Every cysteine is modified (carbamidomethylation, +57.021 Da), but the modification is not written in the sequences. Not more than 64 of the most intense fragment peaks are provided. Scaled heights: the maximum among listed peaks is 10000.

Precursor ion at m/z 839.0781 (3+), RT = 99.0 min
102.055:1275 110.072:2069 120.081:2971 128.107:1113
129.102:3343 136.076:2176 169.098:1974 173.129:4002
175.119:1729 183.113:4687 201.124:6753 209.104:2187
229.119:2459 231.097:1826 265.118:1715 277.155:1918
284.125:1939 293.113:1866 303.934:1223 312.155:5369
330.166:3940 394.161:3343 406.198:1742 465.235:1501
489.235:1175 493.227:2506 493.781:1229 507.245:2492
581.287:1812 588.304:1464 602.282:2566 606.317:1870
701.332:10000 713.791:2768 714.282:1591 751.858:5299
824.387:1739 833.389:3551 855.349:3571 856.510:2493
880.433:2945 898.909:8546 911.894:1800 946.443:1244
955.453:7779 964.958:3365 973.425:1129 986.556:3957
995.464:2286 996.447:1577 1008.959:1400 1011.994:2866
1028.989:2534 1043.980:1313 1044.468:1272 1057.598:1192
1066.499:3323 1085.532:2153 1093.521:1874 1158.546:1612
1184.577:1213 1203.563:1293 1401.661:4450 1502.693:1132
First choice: VTEYLIMYTPTHADGLEMQFR
Estimated probability: 0.90
Molecular formula: C113H171N27O34S2
Monoisotopic mass: 2514.1923 Da
Protein match: Tenascin (Tnc, Q80YX1)
Protein positions: 649-669
Protein's organism: Mus musculus
Order taken from the database: V1-T2, P10-T11, G15-E17, M18-F20
Fragment matches:
- y12^2+, 701.332
- y15^2+, 898.909
- y16^2+, 955.453
- b2, 201.124
- b3-H2O, 312.155
- y13^2+, 751.858
- b2-H2O, 183.113
- y12, 1401.661
- a2, 173.129
- b3, 330.166
- y14^2+, 833.389
- int TEY, 394.161
- y9, 1066.499
- imm F, 120.081
- y7, 880.433
- y17^2+, 1011.994
- y10^2+, 602.282
- b4, 493.227
- int TEYL, 507.245
- y8, 995.464
- int HA, 209.104
- imm Y, 136.076
- imm H, 110.072
- int YL, 277.155
- y18^2+, 1093.521
- b5, 606.317
- int EY, 293.113
- int TE, 231.097
- y4, 581.287
- int EYL, 406.198
- y14-H2O^2+, 824.387
- y1, 175.119
- int YT, 265.118
- a4, 465.235
- b5-H2O, 588.304
- y10, 1203.563
- imm E, 102.055
- y16-H2O^2+, 946.443
- y8-H2O^2+, 489.235
- y13, 1502.693

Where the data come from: Sample: Mus musculus. The enzyme used for digestion was trypsin. The measurements used Q Exactive HF-X as the mass spectrometer and HCD for fragmentation.